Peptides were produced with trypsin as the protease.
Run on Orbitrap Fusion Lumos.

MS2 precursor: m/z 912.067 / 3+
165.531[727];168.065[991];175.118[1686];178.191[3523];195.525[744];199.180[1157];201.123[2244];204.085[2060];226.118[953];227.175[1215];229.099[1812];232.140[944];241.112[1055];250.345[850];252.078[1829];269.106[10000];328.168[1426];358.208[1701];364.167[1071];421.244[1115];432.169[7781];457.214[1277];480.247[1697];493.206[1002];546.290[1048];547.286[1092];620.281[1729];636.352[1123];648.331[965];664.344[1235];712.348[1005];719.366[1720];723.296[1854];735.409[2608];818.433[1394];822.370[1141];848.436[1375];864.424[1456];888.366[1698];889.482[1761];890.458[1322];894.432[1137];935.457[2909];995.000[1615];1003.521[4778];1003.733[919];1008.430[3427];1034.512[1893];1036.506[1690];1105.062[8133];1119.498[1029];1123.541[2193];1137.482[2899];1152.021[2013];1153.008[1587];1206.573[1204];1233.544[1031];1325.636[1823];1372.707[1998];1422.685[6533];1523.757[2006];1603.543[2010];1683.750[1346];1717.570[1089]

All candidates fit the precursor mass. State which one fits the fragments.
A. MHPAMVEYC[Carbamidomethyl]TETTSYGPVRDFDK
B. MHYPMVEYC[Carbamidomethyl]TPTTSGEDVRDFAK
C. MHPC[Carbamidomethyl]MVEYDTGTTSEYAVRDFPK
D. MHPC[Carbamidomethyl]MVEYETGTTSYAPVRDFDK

Option B: MHYPMVEYC[Carbamidomethyl]TPTTSGEDVRDFAK. Matches among the b and y ions: 2 for A, 14 for B, 2 for C and 2 for D.

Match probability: 0.99
Fragment matches: b2 269.11; b3 432.17; y13 1422.69; y6 735.41; y2-NH3 201.12; y10 1123.54; y20^2 1152.02; y14 1523.76; y12 1325.64; b7 888.37; y4 480.25; y9 1036.51; internal PMV 328.17; y15 1683.75; internal PMVE 457.21; y11-H2O 1206.57; y5 636.35; a2 241.11; y21^2 1233.54